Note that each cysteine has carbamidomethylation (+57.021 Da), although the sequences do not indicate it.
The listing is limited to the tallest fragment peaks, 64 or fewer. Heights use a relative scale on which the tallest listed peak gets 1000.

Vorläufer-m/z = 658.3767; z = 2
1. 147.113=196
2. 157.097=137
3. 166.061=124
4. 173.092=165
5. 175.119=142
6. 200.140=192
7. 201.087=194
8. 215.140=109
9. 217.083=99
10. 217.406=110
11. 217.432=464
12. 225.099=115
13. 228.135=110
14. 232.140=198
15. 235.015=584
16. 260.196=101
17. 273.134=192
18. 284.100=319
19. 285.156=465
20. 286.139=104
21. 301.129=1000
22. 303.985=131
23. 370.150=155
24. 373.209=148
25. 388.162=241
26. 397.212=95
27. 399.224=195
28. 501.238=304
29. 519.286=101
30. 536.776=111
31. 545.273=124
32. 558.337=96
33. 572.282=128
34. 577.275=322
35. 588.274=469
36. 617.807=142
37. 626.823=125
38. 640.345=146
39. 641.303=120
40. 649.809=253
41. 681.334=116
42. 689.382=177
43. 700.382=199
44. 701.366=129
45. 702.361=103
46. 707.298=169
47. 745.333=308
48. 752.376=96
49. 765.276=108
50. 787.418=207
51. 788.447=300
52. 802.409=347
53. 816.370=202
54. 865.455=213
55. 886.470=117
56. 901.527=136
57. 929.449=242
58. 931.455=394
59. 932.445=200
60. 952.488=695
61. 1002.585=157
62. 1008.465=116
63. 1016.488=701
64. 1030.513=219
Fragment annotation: 147.11 -> y1; 173.09 -> a2; 201.09 -> b2; 373.21 -> y3; 397.21 -> b4-H2O; 558.34 -> y10++; 689.38 -> y6; 788.45 -> y7; 901.53 -> y8; 1002.59 -> y9
Matches:
- AEITLVSTKPEK: probable
Formula: C58H102N14O20 | Precursor mass error: -0.5 ppm | Organism: Bos taurus | Neutral mass: 1314.739 Da | Residues the ladder does not order: A1-E2, S7-K9, P10-E11
Another precursor seems to contribute: GVQVETISPGDGR/2 at m/z 657.84, with 157.10 -> b2; 175.12 -> y1; 232.14 -> y2; 285.16 -> b3; 501.24 -> y5; 588.27 -> y6; 802.41 -> y8; 1030.51 -> y10

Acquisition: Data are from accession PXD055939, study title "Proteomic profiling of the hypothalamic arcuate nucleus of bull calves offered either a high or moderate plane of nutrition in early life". The material is from Bos taurus. Recorded for this sample: material: hypothalamic arcuate nucleus. Enzyme: trypsin. Measured on Q Exactive HF (HCD).